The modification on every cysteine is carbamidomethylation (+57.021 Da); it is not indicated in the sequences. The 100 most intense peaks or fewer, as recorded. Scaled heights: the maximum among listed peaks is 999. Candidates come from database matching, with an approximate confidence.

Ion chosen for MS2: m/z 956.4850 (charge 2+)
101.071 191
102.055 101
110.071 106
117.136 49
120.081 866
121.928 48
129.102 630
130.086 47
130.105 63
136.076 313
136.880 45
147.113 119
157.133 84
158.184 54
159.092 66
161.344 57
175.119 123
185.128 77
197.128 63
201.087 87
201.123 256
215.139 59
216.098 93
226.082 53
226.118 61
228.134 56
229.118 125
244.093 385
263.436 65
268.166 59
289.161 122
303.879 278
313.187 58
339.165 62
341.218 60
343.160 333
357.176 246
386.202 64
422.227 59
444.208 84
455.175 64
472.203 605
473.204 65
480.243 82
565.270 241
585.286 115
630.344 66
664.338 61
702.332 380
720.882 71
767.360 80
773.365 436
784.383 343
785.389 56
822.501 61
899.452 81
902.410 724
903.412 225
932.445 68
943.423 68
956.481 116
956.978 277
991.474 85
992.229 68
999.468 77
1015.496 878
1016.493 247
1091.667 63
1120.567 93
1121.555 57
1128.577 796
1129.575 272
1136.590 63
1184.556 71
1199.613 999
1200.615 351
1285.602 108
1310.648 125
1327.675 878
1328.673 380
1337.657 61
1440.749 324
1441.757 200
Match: DLNELQALIEAHFENR
Certainty: almost certain, 99%
Formula: C83H130N24O28
Calculated mass: 1910.9486 Da
Precursor error: +3.6 ppm
Explained intensity: 77%
Protein: Troponin T, cardiac muscle (TNNT2, P45379)
Residues: 108-123
Stretches of unproven order: D1-L2, F13-E14
Ions assigned: y(1) (175.119) | y(2) (289.161) | y(4) (565.270) | y(5) (702.332) | y(6) (773.365) | y(7) (902.410) | y(8) (1015.496) | y(9) (1128.577) | y(10) (1199.613) | y(11) (1327.675) | y(11)²⁺ (664.338) | y(12) (1440.749) | y(12)²⁺ (720.882) | b(2) (229.118) | b(3) (343.160) | b(4) (472.203) | b(5) (585.286) | b(7) (784.383) | y(11)-NH3 (1310.648) | b(4)-NH3 (455.175) | b(7)-NH3 (767.360) | a(2) (201.123) | a(4) (444.208) | parent²⁺ (956.481) | int. AL-CO (157.133) | int. AL (185.128) | int. EA (201.087) | int. NE-CO (216.098) | int. NE-H2O (226.082) | int. LN (228.134) | int. NE (244.093) | int. LQA (313.187) | int. LNE-H2O (339.165) | int. LNE (357.176) | imm. Q (101.071) | imm. E (102.055) | imm. H (110.071) | imm. F (120.081) | b(4)+i (473.204) | b(7)+i (785.389) | y(7)+i (903.412) | y(8)+i (1016.493) | y(9)+i (1129.575) | y(10)+i (1200.615) | y(11)+i (1328.673) | y(12)+i (1441.757)

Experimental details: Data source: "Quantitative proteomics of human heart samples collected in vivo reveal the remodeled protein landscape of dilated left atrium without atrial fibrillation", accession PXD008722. Species: Homo sapiens. The sample: material: right atrium biopsy; clinical group: mitral valve regurgitation; fraction: 5. Proteolysis was carried out with trypsin. Spectra were recorded on Q Exactive using HCD fragmentation.